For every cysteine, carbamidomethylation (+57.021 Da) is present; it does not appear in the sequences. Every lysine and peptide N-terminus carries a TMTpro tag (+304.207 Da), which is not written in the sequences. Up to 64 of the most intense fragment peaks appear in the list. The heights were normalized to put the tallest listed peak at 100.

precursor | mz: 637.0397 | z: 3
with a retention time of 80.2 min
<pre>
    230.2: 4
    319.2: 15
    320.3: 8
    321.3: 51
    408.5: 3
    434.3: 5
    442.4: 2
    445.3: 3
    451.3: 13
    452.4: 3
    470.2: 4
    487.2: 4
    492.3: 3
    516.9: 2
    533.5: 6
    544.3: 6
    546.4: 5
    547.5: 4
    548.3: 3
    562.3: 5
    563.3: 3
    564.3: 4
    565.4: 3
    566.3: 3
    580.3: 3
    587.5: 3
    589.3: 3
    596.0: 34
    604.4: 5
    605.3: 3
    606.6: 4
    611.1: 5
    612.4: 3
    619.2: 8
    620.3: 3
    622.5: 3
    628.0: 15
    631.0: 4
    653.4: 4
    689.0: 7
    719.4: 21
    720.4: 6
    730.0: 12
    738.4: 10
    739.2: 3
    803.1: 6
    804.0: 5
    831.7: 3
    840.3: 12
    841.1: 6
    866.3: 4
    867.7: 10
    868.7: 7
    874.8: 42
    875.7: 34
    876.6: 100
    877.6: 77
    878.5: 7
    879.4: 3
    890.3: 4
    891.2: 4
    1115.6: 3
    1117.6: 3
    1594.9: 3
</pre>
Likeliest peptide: EVADCFKK
How sure: very strong
PTMs: only the fixed ones | Error: +0.6 ppm | Intensity explained: 19% | Bonds covered: 6 of 7 | From protein: E3 SUMO-protein ligase RanBP2 (RANBP2, P49792) | Position in protein: 3028-3035 | Precursor neutral mass: 1908.097 Da
Matched peaks: y1 at 451.3, y2++ at 442.4, y4++ at 596.0, y5++ at 653.4, y6++ at 689.0, y7++ at 738.4, b2 at 533.5, b3 at 604.4, b4 at 719.4, b7++ at 730.0, y1 isotope at 452.4, b3 isotope at 605.3, b4 isotope at 720.4

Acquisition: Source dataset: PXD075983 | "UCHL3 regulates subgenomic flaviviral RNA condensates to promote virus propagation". The sample analysed here came from Homo sapiens. The sample: strain: HEK293; material: streptavidin pulldown of cell lysate; extract: biotinylated proteins (BASU proximity labelling, streptavidin enrichment); mixed conditions: ZIKV sfRNA-BoxB or control RNA motif, Zika virus or mock infection. Cleavage enzyme: trypsin. Instrument used: Q Exactive HF. Fragmentation used: CID. Expect fragment mass errors of up to 0.5 m/z.